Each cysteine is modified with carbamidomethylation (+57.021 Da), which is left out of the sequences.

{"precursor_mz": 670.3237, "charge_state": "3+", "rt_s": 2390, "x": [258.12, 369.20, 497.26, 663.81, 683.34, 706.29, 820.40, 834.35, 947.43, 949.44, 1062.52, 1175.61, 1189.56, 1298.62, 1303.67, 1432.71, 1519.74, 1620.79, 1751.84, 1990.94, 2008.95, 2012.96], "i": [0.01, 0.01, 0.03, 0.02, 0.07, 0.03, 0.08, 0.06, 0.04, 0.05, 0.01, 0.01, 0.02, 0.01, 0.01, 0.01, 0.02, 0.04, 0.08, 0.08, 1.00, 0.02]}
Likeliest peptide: not identified
Precursor neutral mass: 2007.949 Da

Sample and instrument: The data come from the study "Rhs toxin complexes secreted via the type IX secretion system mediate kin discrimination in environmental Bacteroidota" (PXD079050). The specimen is from Chryseobacterium nematophagum. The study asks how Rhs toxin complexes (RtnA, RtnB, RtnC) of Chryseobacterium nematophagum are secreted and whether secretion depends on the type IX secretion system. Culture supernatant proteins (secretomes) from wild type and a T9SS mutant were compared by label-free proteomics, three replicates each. Sample details: material: culture supernatant (secreted proteins); time: overnight culture; extract: TCA precipitation. Protease for the digest: trypsin. Instrument for these spectra: timsTOF HT.